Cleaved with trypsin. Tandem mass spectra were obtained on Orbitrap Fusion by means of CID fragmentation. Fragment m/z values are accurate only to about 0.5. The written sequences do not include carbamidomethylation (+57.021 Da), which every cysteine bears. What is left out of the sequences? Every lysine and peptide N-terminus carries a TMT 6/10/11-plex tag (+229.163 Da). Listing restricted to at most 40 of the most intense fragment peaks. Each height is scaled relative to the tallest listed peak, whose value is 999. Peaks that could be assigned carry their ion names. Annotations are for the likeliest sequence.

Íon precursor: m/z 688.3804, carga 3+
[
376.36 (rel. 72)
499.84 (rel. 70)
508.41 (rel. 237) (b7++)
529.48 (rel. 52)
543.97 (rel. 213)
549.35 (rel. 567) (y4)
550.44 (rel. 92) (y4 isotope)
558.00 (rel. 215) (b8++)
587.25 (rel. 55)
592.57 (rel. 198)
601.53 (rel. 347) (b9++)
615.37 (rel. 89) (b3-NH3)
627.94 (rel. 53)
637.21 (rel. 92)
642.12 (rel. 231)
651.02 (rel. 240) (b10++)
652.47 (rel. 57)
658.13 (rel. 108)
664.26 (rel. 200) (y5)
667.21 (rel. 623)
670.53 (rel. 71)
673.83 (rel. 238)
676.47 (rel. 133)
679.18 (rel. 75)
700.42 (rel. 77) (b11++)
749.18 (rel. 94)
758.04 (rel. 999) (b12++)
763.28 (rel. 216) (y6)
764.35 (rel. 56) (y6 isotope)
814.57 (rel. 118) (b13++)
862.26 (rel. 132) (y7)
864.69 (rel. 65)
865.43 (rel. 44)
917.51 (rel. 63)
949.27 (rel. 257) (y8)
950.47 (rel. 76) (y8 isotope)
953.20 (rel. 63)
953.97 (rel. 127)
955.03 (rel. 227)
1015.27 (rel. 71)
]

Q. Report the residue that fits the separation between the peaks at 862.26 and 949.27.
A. Gap: 87.01 | Match: serine (S) | Residue mass: 87.03

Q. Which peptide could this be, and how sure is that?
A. FRVPTANVSVVDLTCR, 0.99

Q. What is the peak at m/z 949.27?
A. The signal at m/z 949.27 corresponds to y8, namely the last 8 residues (SVVDLTCR), charge 1+.

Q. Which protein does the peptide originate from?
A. Glyceraldehyde-3-phosphate dehydrogenase (GAPDH, P04406), residues 233 to 248.